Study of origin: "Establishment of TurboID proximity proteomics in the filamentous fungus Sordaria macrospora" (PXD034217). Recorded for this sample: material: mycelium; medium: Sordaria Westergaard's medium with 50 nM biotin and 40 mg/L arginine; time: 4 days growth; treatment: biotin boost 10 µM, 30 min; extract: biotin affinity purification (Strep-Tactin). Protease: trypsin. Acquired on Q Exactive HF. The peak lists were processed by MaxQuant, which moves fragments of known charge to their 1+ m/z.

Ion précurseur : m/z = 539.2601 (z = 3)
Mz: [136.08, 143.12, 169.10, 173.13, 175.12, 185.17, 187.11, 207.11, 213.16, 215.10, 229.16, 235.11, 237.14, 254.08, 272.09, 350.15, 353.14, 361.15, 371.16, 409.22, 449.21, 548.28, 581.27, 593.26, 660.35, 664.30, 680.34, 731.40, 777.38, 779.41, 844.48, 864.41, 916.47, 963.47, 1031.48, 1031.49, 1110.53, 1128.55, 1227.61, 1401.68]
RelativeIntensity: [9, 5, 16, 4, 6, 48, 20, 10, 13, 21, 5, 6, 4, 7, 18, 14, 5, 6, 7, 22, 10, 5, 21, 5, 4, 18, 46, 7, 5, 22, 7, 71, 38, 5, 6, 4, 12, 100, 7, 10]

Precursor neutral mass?
That works out to 1614.758 Da: (m/z − 1.00728) × 3.

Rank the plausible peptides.
VDSSVPDHVVGDSFR
Confidence: 99%

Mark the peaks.
175.12 is y_1, 187.11 is a_2, 207.11 is internal-SF-CO, 215.10 is b_2, 235.11 is internal-SF, 237.14 is internal-HV, 350.15 is internal-PDH, 371.16 is b_4-H2O, 409.22 is y_3, 449.21 is internal-VPDH, 548.28 is internal-PDHVV, 581.27 is y_5, 680.34 is y_6, 779.41 is y_7, 916.47 is y_8, 1031.49 is y_9, 1110.53 is y_10-H2O, 1128.55 is y_10, 1227.61 is y_11, 1401.68 is y_13

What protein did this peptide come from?
histidine kinase (SMACR_00616, A0A8S8ZHC5), residues 810 to 824; the same sequence is also encoded elsewhere (other genes: 1).

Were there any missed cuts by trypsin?
No, none.

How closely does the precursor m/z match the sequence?
The m/z calculates to 539.2619, so the error is -3.3 ppm.